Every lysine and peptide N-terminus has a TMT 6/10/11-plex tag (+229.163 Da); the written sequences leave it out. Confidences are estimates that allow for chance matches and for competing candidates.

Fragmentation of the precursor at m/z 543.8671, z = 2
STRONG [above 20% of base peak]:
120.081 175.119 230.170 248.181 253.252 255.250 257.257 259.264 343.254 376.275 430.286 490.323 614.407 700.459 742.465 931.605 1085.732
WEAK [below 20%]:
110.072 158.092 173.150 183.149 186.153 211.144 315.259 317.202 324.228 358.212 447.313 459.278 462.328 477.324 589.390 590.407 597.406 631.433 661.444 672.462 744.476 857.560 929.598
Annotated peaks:
175.12,y1 +R
597.41,y5
744.48,y6 +F
343.25,b1 +L
490.32,b2 +F
700.46,b4 +PI
158.09,y1-17
315.26,a1
462.33,a2
672.46,a4
324.23,internal PII
358.21,internal FPI
120.08,immonium F
230.17,tag ion
Putative peptide: LFPIIVR
Assignment confidence: 95%
Could also be: nothing close
Mods: only the fixed ones; Precursor error: +3.0 ppm; Intensity explained: 30%; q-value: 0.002; Protein: DNA damage-binding protein 1 (KIW84_066389, A0A9D5AB44); Protein positions: 696-702; Protein's organism: Pisum sativum; Observed mass: 1085.720 Da; Stretches of unproven order: P3-I4, I5-V6

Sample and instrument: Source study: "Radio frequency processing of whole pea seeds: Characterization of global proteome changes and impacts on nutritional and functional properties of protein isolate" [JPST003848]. The material is from Lathyrus oleraceus subsp. oleraceus. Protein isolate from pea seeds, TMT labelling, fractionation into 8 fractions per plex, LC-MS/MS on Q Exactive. Conditions of this sample: material: seed protein isolate. Digestion: trypsin. Note that the instrument was Q Exactive.